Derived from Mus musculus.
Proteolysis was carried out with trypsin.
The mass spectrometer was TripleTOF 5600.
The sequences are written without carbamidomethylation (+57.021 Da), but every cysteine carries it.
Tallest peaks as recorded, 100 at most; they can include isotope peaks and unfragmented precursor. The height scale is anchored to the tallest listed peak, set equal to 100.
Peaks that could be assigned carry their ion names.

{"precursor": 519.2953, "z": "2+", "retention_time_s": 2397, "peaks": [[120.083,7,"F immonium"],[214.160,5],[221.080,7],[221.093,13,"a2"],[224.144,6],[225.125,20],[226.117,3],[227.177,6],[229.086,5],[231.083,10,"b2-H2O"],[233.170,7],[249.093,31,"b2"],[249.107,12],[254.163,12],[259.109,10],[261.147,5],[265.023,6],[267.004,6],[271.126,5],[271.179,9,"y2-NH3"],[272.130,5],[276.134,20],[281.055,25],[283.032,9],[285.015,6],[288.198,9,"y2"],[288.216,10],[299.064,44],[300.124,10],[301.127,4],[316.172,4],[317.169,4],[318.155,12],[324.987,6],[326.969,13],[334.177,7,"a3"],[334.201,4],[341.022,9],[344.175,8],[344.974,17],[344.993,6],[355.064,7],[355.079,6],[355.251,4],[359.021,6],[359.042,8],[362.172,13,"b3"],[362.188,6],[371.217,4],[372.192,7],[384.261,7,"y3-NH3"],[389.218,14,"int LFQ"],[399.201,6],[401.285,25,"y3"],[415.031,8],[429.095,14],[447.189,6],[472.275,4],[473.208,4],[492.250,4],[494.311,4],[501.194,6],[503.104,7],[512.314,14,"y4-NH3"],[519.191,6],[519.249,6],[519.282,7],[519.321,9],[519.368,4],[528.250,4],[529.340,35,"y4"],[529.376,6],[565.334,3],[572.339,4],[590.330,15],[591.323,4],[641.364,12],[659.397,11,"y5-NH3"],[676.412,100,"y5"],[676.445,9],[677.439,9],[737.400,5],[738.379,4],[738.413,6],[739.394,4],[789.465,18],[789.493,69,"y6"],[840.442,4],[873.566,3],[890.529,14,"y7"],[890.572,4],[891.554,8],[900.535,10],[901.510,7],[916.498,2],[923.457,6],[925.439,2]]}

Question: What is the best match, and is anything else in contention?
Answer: {"M[Oxidation]TLFQLLR": "very high, 99%"}

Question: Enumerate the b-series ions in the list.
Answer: b2 and b3.